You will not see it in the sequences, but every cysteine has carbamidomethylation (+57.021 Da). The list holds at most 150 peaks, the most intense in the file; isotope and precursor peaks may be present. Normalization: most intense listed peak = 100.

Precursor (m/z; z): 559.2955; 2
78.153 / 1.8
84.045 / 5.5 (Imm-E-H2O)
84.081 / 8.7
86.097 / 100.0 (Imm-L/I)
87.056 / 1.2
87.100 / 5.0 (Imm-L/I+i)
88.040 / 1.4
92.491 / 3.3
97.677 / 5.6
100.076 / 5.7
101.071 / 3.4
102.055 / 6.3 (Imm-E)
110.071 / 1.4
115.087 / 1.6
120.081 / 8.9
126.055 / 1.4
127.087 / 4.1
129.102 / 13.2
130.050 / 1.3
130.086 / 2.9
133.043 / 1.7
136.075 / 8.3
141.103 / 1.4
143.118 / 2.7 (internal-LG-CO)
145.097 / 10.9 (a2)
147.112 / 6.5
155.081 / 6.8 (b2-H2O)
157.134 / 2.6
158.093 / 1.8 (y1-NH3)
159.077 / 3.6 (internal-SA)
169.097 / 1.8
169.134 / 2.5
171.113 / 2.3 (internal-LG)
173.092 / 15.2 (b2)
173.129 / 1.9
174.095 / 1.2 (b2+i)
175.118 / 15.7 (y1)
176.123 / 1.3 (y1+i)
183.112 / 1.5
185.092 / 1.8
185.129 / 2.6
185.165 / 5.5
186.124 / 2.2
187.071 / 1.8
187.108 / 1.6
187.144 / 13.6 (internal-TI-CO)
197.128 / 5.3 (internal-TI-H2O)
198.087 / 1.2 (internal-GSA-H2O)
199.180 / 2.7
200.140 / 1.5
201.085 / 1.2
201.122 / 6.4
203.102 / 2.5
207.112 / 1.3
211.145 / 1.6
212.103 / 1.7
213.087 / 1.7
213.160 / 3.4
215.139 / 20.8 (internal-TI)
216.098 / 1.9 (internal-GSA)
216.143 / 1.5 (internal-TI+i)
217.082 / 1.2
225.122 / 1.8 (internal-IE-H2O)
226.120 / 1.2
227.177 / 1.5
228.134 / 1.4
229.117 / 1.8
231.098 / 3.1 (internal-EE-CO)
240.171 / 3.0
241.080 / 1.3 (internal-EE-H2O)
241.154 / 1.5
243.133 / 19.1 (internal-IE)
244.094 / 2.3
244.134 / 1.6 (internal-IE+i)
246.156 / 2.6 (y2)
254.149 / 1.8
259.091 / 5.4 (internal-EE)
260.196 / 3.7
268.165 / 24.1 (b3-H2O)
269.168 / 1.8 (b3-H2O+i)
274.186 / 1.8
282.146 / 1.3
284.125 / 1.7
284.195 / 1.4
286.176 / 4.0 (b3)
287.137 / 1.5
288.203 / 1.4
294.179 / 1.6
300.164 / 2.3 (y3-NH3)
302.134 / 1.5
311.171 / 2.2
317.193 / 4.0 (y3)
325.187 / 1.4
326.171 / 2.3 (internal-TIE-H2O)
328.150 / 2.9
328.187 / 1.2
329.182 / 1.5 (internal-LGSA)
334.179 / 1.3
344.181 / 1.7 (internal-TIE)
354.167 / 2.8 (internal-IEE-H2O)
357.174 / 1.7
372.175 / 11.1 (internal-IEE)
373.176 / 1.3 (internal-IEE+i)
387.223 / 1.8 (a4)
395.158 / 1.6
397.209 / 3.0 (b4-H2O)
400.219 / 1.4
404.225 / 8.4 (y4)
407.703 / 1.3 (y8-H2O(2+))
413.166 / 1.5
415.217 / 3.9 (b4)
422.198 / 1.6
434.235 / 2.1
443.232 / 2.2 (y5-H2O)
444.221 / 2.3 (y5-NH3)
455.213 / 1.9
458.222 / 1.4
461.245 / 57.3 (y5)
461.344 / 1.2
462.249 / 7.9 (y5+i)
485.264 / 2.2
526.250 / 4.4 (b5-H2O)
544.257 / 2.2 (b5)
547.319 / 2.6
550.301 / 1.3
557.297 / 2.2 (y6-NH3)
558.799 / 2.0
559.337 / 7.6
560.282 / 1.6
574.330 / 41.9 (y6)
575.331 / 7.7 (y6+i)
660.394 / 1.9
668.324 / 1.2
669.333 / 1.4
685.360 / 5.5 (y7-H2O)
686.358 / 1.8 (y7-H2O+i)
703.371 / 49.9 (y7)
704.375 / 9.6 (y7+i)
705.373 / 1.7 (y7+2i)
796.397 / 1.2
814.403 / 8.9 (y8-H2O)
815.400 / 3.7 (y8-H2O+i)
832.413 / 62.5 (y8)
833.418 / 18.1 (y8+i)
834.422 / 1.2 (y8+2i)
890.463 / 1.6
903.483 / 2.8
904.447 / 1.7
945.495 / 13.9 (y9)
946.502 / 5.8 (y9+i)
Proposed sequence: ATIEELGSAAR (confident, 99%)
Modifications: none
Precursor mass error: -0.9 ppm
Share of listed intensity explained: 75%
Bonds covered: 9 of 10

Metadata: Digestion was done with trypsin. Instrument: Q Exactive Plus (fragmentation by HCD).